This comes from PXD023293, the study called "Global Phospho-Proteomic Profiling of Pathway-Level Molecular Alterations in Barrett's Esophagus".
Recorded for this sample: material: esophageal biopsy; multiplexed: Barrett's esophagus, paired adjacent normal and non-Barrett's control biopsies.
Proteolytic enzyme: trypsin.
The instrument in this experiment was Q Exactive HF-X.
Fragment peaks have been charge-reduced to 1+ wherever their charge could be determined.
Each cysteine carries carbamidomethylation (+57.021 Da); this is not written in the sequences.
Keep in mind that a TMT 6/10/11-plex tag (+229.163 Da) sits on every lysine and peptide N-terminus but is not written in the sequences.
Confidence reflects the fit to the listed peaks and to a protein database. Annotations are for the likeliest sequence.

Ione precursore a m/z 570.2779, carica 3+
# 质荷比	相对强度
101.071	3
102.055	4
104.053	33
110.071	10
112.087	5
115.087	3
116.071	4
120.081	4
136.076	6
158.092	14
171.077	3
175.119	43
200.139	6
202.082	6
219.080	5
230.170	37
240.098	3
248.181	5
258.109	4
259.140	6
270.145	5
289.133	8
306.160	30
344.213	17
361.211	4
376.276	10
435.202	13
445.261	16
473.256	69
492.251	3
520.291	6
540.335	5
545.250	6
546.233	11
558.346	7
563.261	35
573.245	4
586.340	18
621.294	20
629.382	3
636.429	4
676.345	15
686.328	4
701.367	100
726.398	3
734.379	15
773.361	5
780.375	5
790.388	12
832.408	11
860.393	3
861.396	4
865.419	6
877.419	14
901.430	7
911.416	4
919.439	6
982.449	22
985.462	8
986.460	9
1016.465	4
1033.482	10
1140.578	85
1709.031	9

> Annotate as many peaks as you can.
175.119: y1, 306.160: y2, 435.202: y3, 563.261: y4, 676.345: y5, 790.388: y6, 877.419: y7, 344.213: b1, 473.256: b2, 586.340: b3, 701.367: b4, 832.408: b5, 919.439: b6, 1033.482: b7, 158.092: y1-NH3, 289.133: y2-NH3, 545.250: y4-H2O, 546.233: y4-NH3, 773.361: y6-NH3, 860.393: y7-NH3, 901.430: b6-H2O, 1016.465: b7-NH3, 445.261: a2, 558.346: a3, 202.082: int. SN, 219.080: int. MS, 240.098: int. QE-H2O, 258.109: int. QE, 101.071: immonium Q, 102.055: immonium E, 104.053: immonium M, 112.087: immonium R-NH3, 230.170: tag ion

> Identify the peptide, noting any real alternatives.
NEIDMSNIQEMR, very high

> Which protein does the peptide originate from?
Dihydrolipoyllysine-residue succinyltransferase component of 2-oxoglutarate dehydrogenase complex, mitochondrial (DLST, P36957), residues 252 to 263.

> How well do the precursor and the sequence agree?
That is an error of -0.2 ppm, since the calculated m/z is 570.2780.